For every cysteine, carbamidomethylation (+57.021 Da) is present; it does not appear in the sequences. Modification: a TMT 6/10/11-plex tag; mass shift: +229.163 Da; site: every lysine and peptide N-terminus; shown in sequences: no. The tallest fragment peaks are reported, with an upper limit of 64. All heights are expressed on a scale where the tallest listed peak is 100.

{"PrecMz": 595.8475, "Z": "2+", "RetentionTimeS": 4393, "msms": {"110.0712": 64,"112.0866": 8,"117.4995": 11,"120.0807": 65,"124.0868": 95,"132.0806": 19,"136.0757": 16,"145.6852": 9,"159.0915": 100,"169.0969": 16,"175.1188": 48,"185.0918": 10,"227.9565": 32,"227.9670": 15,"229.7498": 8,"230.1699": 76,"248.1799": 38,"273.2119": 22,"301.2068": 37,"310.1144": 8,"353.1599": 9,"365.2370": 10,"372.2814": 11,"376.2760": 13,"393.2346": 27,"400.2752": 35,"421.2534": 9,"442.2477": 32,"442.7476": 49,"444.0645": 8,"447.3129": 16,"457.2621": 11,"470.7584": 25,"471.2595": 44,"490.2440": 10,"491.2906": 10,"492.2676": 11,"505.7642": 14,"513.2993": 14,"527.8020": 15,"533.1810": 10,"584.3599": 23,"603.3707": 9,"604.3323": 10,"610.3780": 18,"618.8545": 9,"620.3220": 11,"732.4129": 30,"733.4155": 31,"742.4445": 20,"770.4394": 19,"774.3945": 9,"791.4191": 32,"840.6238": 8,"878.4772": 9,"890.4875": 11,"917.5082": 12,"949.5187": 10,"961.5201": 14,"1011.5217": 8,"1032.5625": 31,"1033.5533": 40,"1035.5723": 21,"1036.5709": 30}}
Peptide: AVPSWFVR (firm, 99%)
PTMs: only the fixed ones; Calculated monoisotopic mass: 1189.6811 Da; Precursor mass error: -0.5 ppm; Matched intensity: 36%; Backbone bonds with an ion: 6 of 7; Protein match: Isoleucine--tRNA ligase, cytoplasmic (IleRS, Q8MSW0); Protein positions: 420-427; Observed mass: 1189.680 Da
Identified fragments: 112.0866 [imm. R-NH3], 120.0807 [imm. F], 159.0915 [imm. W], 175.1188 [y1], 230.1699 [intact tag], 273.2119 [a1], 301.2068 [b1], 372.2814 [a2], 400.2752 [b2], 421.2534 [y3], 584.3599 [b4], 742.4445 [a5], 770.4394 [b5], 774.3945 [y6-NH3], 791.4191 [y6], 890.4875 [y7], 917.5082 [b6]

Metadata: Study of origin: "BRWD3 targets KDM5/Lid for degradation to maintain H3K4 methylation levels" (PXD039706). Taxon: Drosophila melanogaster. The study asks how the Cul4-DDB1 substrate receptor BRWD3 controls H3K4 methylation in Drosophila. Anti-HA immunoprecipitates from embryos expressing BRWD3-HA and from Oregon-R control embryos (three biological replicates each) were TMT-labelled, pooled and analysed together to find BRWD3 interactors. Recorded for this sample: material: embryos; time: 18-24 h after egg laying; extract: anti-HA immunoprecipitation; mixed conditions: BRWD3-HA IP and Oregon-R control IP, 3 replicates each. Cleaved with trypsin. Note that the data were acquired on Orbitrap Fusion with HCD fragmentation.